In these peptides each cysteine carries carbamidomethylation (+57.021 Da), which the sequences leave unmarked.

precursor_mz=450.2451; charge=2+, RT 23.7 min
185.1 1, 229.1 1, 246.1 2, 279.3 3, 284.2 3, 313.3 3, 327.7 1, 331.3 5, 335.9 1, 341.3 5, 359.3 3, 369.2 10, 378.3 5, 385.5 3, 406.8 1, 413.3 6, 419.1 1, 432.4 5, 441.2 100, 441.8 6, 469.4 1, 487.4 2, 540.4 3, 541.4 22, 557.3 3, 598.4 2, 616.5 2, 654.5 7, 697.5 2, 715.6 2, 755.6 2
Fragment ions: y(2) +VR[Label:13C(6)15N(4)] (284.2), y(3) +E (413.3), y(4) +Q (541.4), y(5) +I (654.5), y(6)(2+) +T (378.3), b(3) +SGT (246.1), b(4) +I (359.3), b(5) +Q (487.4), y(6)-18(2+) (369.2), b(4)-18 (341.3), b(6)-18 (598.4), b(7)-18 (697.5), a(4) (331.3), precursor-18(2+) (441.2)
Putative peptide: SGTIQEVR[Label:13C(6)15N(4)] (prob. 99%)
Molecular formula: C30[13C]6H64N8[15N]4O14; Error: +1.0 ppm; Matched intensity: 81%; Taxon: Staphylococcus aureus; Residues whose order the peaks leave open: S1-G2, V7-R8

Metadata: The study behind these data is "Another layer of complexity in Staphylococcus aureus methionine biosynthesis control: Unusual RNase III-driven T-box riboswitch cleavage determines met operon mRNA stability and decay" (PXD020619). Organism of origin: Staphylococcus aureus subsp. aureus str. Newman. Protease used: trypsin. The spectra were recorded with CID fragmentation. Low-resolution MS/MS; allow 0.5 m/z on fragment masses.